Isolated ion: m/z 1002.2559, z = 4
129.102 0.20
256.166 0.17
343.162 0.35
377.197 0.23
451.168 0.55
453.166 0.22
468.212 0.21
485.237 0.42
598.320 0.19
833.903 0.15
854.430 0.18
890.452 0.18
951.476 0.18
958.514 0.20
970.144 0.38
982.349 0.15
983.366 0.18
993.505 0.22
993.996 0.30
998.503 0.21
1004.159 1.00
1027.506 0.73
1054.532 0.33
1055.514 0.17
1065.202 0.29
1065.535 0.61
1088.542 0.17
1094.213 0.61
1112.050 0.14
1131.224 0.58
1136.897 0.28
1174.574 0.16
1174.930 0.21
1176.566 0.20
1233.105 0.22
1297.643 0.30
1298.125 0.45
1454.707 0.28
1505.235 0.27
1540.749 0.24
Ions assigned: 1027.506 is y28^3 | 1065.535 is y29^3 M+1 | 1094.213 is y30^3 | 485.237 is b5 | 970.144 is y26^3 | 343.162 is internal IND | 1054.532 is y18^2 | 1297.643 is y22^2 | 1065.202 is y29^3 | 1136.897 is y31^3 | 1454.707 is y12 | 1505.235 is y27^2 | 1540.749 is y28^2 | 377.197 is y3 | 1233.105 is y21^2 | 468.212 is b5-17 | 1176.566 is y20^2 | 598.320 is b6 | 890.452 is y15^2 | 256.166 is b3 | 1174.574 is y32^3 | 833.903 is y14^2 | 1112.050 is y19^2
Match: AAINDLQSLATGGSIEIEDAKELPDRDSEKSIFDAMR (fairly confident)
Monoisotopic mass: 4004.9637 Da | Share of listed intensity explained: 57% | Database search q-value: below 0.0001 | Protein's organism: Methanococcus maripaludis | Order not fixed by the main ion series: A1-I3, N4-D5, G12-I15, A20-E22, P24-D25, R26-D34, A35-R37

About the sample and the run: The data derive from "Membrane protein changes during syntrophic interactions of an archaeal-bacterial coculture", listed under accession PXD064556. Species listed for the study: Nitratidesulfovibrio vulgaris str. Hildenborough and Methanococcus maripaludis S2. Sample details: treatment: monoculture; material: whole cells; medium: CCMA medium, anaerobic, 37 °C; time: stationary phase. Cleaved with trypsin. Acquired on Orbitrap Exploris 480 with HCD.